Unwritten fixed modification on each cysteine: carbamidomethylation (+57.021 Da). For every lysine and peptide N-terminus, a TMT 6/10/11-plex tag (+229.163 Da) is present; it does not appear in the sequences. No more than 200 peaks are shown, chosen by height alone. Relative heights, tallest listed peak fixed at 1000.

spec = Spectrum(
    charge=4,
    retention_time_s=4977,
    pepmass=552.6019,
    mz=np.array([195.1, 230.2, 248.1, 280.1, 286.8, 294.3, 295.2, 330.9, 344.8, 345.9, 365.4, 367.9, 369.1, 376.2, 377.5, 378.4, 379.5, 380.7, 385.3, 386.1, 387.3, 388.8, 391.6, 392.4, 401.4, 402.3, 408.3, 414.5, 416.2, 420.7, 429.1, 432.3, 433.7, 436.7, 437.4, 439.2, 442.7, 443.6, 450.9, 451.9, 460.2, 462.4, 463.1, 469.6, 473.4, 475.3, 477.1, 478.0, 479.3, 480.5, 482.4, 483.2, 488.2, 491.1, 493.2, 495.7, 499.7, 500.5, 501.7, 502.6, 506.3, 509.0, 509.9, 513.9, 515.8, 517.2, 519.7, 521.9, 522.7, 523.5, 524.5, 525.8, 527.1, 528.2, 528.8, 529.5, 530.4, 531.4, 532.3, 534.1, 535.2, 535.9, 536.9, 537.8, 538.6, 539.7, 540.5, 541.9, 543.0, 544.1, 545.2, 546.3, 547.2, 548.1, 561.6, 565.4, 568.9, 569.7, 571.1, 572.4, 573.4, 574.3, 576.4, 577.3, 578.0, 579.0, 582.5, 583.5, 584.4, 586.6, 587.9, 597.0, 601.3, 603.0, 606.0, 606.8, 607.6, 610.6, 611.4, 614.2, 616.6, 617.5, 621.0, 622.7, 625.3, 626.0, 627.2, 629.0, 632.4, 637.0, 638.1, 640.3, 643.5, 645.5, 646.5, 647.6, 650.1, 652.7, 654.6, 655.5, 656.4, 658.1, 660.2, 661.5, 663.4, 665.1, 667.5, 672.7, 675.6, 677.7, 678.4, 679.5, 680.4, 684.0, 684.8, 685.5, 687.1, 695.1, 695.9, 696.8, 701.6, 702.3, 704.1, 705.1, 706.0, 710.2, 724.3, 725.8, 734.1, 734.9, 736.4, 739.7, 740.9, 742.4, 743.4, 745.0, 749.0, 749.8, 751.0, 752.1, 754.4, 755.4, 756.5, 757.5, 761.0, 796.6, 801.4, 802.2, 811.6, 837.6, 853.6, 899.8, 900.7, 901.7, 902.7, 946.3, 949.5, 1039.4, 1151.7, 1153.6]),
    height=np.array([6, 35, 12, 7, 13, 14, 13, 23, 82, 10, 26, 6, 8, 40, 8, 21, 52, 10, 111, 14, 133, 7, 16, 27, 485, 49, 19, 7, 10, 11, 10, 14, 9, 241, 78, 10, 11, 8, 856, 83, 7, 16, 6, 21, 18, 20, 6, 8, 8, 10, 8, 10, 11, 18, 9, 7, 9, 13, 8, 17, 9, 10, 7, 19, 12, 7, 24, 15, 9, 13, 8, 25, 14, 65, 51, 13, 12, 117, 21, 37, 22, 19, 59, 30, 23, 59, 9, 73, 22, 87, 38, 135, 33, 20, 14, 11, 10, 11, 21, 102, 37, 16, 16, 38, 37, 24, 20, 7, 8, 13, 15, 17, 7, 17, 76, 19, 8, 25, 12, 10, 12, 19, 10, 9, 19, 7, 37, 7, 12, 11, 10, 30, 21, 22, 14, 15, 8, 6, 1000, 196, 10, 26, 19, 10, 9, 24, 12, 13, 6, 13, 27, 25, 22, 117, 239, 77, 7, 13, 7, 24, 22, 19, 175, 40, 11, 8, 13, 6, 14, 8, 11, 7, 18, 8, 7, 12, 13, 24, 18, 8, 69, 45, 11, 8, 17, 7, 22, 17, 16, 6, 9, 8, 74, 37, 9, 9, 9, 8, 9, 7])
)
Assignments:
| m/z | ion |
|---|---|
| 376.2 | y1+ +K |
| 572.4 | y3+ +PV |
| 528.8 | y8++ |
| 577.3 | y9++ +P |
| 385.3 | y9+++ |
| 654.6 | y11++ +PG |
| 436.7 | y11+++ |
| 704.1 | y12++ +V |
| 344.8 | b2++ +KT |
| 801.4 | b3+ +L |
| 401.4 | b3++ |
| 900.7 | b4+ +V |
| 450.9 | b4++ |
| 546.3 | b12+++ |
| 573.4 | y3+ isotope |
| 901.7 | b4+ isotope |
Candidate peptides: {"KTLVPGPPGSSRPVK": "very high, 99%"}
Theoretical neutral mass: 2206.3770 Da | Precursor error: +0.7 ppm | Matched intensity: 46% | Bonds covered: 7 of 14 | Protein match: Peptidyl-prolyl cis-trans isomerase FKBP8 (FKBP8, Q14318) | Residues: 105-119 | Species: Homo sapiens | Precursor neutral mass: 2206.378 Da | Residues whose order the peaks leave open: K1-T2, P5-G6, P8-R12, P13-V14

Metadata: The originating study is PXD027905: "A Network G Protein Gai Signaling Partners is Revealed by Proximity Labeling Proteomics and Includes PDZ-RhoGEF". The sample is from Homo sapiens. Protease for the digest: trypsin. The instrument in this experiment was Orbitrap Fusion; ions were fragmented by CID. Fragment m/z values are accurate only to about 0.5.